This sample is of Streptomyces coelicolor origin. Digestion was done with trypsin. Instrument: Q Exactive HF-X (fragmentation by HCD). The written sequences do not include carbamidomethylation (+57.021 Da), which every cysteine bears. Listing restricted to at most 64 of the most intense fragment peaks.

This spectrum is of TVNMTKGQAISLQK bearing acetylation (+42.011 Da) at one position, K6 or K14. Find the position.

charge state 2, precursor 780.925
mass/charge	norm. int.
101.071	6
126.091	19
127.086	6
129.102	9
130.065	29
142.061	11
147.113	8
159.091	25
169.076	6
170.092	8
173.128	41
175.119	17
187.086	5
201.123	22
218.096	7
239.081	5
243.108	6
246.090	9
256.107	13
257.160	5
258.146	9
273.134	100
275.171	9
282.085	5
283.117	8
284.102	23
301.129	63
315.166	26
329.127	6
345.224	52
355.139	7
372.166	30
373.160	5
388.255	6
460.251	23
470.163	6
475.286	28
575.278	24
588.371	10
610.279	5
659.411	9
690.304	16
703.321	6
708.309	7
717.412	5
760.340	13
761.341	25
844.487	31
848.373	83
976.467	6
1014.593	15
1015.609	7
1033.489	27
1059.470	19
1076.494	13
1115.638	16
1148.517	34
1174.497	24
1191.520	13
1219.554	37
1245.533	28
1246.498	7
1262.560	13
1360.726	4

It is on K6, making the peptide TVNMTK[Acetyl]GQAISLQK. The assignment to K6 agrees with y4 at 475.286, y5 at 588.371 and y8 at 844.487, while the assignment to K14 does not.

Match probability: 99%
Peak annotations:
* 173.128 = a2
* 844.487 = y8
* 475.286 = y4
* 315.166 = b3
* 201.123 = b2
* 126.091 = immonium K(ac)-17
* 1115.638 = y10
* 1014.593 = y9
* 588.371 = y5
* 258.146 = y2-17
* 659.411 = y6
* 275.171 = y2
* 129.102 = y1-18
* 147.113 = y1
* 101.071 = immonium Q
* 388.255 = y3
* 257.160 = y2-18
* 1360.726 = y12